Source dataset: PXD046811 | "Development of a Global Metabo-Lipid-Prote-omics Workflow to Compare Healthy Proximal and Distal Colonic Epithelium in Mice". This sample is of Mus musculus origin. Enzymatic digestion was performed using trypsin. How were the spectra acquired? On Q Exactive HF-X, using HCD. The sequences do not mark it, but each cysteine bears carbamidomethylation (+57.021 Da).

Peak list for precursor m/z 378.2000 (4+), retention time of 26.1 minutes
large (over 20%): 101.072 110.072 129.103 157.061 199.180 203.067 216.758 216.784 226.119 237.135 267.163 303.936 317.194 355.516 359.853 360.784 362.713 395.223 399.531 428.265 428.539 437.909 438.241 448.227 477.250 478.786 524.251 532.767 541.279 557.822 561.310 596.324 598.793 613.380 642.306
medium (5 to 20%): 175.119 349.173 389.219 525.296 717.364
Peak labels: 101.072 -> imm. Q, 110.072 -> imm. H, 175.119 -> y1, 199.180 -> a2, 317.194 -> y3, 362.713 -> y7^2, 399.531 -> y11^3, 428.539 -> y12^3, 477.250 -> y9^2, 525.296 -> y5, 532.767 -> y10-17^2, 541.279 -> y10^2, 596.324 -> y6, 598.793 -> y11^2, 642.306 -> y12^2
Possible sequences: {"LLSDQNDKAAHAAR": "99%"}
Error: +0.9 ppm; Share of listed intensity explained: 36%; Cleavages seen: 9 of 13; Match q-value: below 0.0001; Species: Mus musculus; Measured neutral mass: 1508.771 Da; Order not shown by the fragments: N6-D7, A10-H11